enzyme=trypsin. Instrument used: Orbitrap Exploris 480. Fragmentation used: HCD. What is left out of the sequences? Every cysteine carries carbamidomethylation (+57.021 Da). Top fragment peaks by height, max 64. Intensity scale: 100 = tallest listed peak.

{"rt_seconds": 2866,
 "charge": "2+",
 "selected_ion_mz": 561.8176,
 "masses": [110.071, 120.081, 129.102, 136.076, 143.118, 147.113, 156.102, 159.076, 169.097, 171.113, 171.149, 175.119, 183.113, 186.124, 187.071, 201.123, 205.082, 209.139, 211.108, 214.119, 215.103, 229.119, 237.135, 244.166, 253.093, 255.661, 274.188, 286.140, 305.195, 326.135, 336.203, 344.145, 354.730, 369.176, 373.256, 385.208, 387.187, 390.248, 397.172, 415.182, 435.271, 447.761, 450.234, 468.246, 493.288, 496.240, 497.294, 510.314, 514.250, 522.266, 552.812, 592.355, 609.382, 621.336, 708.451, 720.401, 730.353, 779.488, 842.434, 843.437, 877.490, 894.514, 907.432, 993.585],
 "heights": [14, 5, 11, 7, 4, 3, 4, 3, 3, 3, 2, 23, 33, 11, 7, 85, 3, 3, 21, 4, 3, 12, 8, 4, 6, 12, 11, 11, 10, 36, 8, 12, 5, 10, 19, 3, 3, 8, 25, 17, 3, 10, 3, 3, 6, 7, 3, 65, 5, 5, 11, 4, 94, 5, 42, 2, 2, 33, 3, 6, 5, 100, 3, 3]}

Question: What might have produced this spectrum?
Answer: EVDAVVHVVR
ID confidence: 99%

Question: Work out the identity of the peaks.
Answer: imm H at 110.071 | AV-CO internal at 143.118 | DA-CO internal at 159.076 | AV internal at 171.113 | y_1 at 175.119 | DA internal at 187.071 | a_2 at 201.123 | VH-CO internal at 209.139 | b_2-H2O at 211.108 | VD internal at 215.103 | b_2 at 229.119 | VH internal at 237.135 | y_2 at 274.188 | VDA internal at 286.140 | y_5 2+ at 305.195 | b_3-H2O at 326.135 | VVH internal at 336.203 | b_3 at 344.145 | y_6 2+ at 354.730 | y_3 at 373.256 | VDAV internal at 385.208 | a_4 at 387.187 | y_7 2+ at 390.248 | b_4-H2O at 397.172 | b_4 at 415.182 | VVHV internal at 435.271 | y_8 2+ at 447.761 | y_4-NH3 at 493.288 | b_5-H2O at 496.240 | y_9 2+ at 497.294 | y_4 at 510.314 | b_5 at 514.250 | p-H2O 2+ at 552.812 | y_5-NH3 at 592.355 | y_5 at 609.382 | y_6 at 708.451 | y_7 at 779.488 | y_8-NH3 at 877.490 | y_8 at 894.514 | y_9 at 993.585

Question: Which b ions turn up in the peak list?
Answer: b2, b3, b4 and b5.

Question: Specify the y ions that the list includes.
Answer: y1, y2, y3, y4, y5, y6, y7, y8 and y9.

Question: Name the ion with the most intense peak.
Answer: It is y_8 at m/z 894.514: the last 8 residues (DAVVHVVR), charge 1+.